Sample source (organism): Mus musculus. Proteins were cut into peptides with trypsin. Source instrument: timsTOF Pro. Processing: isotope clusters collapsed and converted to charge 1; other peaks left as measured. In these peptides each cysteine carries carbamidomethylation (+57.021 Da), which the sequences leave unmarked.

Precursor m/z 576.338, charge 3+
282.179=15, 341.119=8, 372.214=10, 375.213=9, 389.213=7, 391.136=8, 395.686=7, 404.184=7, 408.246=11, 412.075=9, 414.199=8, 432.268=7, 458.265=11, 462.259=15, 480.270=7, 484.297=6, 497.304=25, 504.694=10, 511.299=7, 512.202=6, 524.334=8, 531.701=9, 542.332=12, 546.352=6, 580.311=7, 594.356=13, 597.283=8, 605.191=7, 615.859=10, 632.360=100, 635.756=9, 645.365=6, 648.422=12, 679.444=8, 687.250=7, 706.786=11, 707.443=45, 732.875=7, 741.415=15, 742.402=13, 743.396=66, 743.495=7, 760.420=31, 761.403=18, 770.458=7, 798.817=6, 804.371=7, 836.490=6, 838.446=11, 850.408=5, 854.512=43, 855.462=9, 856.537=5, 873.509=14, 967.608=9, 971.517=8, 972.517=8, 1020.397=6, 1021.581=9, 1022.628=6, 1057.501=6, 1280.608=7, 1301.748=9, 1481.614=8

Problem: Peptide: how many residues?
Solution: 16 amino acid residues.

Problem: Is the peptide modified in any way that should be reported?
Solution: No, nothing to report.

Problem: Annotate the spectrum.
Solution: y4 462.259, y6 +GL 632.360, y7 +Q 760.420, y8 +L 873.509, y11(2+) +PIF 615.859, y12 +A 1301.748, b5 497.304, b6 +P 594.356, b7 +I 707.443, b8 +F 854.512, b9 +L 967.608, b9(2+) 484.297, y7-H2O 742.402, y7-NH3 743.396, b8-H2O 836.490, int(PIA) 282.179

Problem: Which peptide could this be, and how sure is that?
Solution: SKPIAPIFLQGLSDLK, 99%

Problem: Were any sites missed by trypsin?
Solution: No missed sites.

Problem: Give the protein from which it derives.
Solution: Myosin light chain kinase, smooth muscle (Mylk, Q6PDN3), residues 606 to 621.